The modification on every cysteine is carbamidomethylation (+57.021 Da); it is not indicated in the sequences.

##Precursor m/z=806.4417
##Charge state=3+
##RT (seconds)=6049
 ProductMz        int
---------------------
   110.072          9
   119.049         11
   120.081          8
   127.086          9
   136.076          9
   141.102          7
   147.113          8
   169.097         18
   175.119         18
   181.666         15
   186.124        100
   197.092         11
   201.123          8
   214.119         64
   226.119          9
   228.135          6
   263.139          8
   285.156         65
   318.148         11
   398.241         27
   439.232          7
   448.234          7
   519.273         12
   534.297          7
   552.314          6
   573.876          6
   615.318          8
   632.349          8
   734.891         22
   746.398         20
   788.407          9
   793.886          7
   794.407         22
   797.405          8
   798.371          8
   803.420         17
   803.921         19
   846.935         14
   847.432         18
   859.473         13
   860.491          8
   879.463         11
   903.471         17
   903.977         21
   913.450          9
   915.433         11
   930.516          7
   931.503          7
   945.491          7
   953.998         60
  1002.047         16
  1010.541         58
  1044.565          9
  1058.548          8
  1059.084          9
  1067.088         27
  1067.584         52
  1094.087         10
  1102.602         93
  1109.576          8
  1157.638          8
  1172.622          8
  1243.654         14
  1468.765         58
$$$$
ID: NVALITLSHPQAQNALNLASWR - 99%
Modified residues: none | Calculated mass: 2416.2975 Da | Matched intensity: 80% | Neutral mass: 2416.303 Da | Residues the ladder does not order: N1-V2, P10-Q11, S20-W21
Explained peaks: 110.072 [immonium H] | 175.119 [y1] | 186.124 [a2] | 197.092 [b2-NH3] | 201.123 [int LS] | 214.119 [b2] | 226.119 [int PQ] | 228.135 [int LN] | 285.156 [b3] | 398.241 [b4] | 439.232 [int TLSH] | 448.234 [y3] | 519.273 [y4] | 615.318 [y5-NH3] | 632.349 [y5] | 734.891 [y13(2+)] | 746.398 [y6] | 794.407 [y14-H2O(2+)] | 803.420 [y14(2+)] | 803.921 [y14(2+) 13C] | 846.935 [y15(2+)] | 847.432 [y15(2+) 13C] | 859.473 [y7] | 903.471 [y16(2+)] | 903.977 [y16(2+) 13C] | 930.516 [y8] | 945.491 [y17-NH3(2+)] | 953.998 [y17(2+)] | 1010.541 [y18(2+)] | 1044.565 [y9] | 1067.088 [y19(2+)] | 1067.584 [y19(2+) 13C] | 1094.087 [y20-NH3(2+)] | 1102.602 [y20(2+)] | 1157.638 [b11-NH3] | 1172.622 [y10] | 1243.654 [y11] | 1468.765 [y13]

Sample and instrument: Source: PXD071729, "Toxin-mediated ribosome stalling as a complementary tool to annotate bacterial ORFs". The sample was taken from Mycobacterium tuberculosis H37Rv. Digestion was done with trypsin. Mass spectrometer: Orbitrap Eclipse.